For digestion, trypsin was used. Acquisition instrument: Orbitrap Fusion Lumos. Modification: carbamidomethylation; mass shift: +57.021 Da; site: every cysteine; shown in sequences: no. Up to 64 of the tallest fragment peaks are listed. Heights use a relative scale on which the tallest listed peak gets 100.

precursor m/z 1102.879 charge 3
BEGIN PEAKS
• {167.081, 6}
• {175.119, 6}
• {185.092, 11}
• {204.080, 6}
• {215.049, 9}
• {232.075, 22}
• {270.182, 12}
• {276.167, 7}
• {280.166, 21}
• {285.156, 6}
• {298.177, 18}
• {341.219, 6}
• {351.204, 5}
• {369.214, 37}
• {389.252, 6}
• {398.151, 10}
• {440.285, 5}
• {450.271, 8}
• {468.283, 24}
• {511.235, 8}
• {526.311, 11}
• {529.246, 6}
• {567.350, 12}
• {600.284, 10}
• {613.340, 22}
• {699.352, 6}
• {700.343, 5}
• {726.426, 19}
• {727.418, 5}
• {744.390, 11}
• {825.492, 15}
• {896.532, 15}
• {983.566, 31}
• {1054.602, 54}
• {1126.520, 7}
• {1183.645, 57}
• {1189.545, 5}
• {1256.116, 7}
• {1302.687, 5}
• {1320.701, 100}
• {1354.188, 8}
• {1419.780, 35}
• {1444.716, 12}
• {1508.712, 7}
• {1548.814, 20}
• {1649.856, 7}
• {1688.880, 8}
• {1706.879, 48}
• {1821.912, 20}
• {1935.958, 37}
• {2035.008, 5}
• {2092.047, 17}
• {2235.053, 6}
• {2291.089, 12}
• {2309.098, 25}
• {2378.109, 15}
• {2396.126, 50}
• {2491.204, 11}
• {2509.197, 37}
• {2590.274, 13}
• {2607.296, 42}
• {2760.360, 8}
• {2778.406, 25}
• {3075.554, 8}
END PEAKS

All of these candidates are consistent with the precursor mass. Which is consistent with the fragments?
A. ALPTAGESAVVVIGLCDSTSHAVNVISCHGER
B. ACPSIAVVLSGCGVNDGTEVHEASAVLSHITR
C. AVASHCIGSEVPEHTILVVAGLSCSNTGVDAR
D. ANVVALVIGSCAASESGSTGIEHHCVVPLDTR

B: ACPSIAVVLSGCGVNDGTEVHEASAVLSHITR. Matches among the b and y ions: 2 for A, 30 for B, 2 for C and 3 for D.

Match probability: 0.99
Ions assigned: int(PS-H2O) = 167.081 | y1+ = 175.119 | int(PS) = 185.092 | a2+ = 204.080 | b2+ = 232.075 | int(AVV) = 270.182 | y2+ = 276.167 | int(PSI-H2O) = 280.166 | int(PSI) = 298.177 | int(PSIA) = 369.214 | y3+ = 389.252 | b4-H2O+ = 398.151 | int(PSIAV) = 468.283 | b5-H2O+ = 511.235 | y4+ = 526.311 | b5+ = 529.246 | int(PSIAVV) = 567.350 | b6+ = 600.284 | y5+ = 613.340 | b7+ = 699.352 | y6+ = 726.426 | y7+ = 825.492 | y8+ = 896.532 | y9+ = 983.566 | y10+ = 1054.602 | y11+ = 1183.645 | y12-H2O+ = 1302.687 | y12+ = 1320.701 | y26++ = 1354.188 | y13+ = 1419.780 | y14+ = 1548.814 | y15+ = 1649.856 | y16-H2O+ = 1688.880 | y16+ = 1706.879 | y17+ = 1821.912 | y18+ = 1935.958 | y19+ = 2035.008 | y20+ = 2092.047 | y22-H2O+ = 2291.089 | y22+ = 2309.098 | y23-H2O+ = 2378.109 | y23+ = 2396.126 | y24-H2O+ = 2491.204 | y24+ = 2509.197 | y25-H2O+ = 2590.274 | y27-H2O+ = 2760.360 | y27+ = 2778.406 | y30+ = 3075.554